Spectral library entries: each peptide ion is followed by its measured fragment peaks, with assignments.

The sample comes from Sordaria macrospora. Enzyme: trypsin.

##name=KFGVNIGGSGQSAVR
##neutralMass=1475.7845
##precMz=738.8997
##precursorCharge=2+
#	mass/charge	abundance	ion
1	129.102	34
2	147.113	6
3	175.118	11	y1
4	230.149	13
5	259.164	4
6	260.107	4
7	276.170	7	b2
8	294.147	15
9	301.792	4
10	374.138	7
11	404.264	8	a4
12	432.262	13	b4
13	456.244	23
14	520.243	32
15	529.278	10	b5-NH3
16	546.301	6	b5
17	582.248	8
18	617.335	4	y6
19	619.315	5
20	631.393	9	a6
21	659.388	10	b6
22	698.344	6
23	706.849	12
24	730.385	6	precursor-NH3²⁺
25	745.312	19
26	761.385	11	y8
27	818.411	100	y9
28	833.392	4
29	834.401	8
30	858.393	30
31	929.466	5
32	931.494	32	y10
33	957.456	43
34	1004.511	5
35	1045.537	60	b11
36	1144.597	11	y12
37	1183.562	9
38	1201.627	46	y13
39	1249.575	5
40	1348.692	27	y14
$$$$
Confidence: confident

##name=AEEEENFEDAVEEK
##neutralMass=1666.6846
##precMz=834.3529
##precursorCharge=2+
#	mass/charge	abundance	ion
1	129.102	16	y1-H2O
2	130.086	9	y1-NH3
3	147.113	18	y1
4	155.082	15
5	173.092	68	a2
6	201.087	100	b2
7	213.087	9
8	231.098	12	int(EE-CO)
9	241.082	42	int(EE-H2O)
10	258.145	22	y2-H2O
11	259.092	44	int(EE)
12	276.155	28	y2
13	301.802	9
14	312.119	10	b3-H2O
15	330.130	31	b3
16	352.114	9
17	370.123	18	int(EEE-H2O)
18	387.188	52	y3-H2O
19	388.135	17	int(EEE)
20	405.197	39	y3
21	441.160	8	b4-H2O
22	459.172	15	b4
23	504.266	33	y4
24	575.301	46	y5
25	588.216	9	b5
26	631.236	11
27	690.332	53	y6
28	801.367	16	y7-H2O
29	819.374	90	y7
30	966.443	94	y8
31	1063.459	18	y9-NH3
32	1080.487	86	y9
33	1129.644	11
34	1191.515	16	y10-H2O
35	1192.489	11
36	1209.529	71	y10
37	1320.548	10	y11-H2O
38	1338.568	49	y11
39	1449.589	10
40	1467.599	27
$$$$
Confidence: confident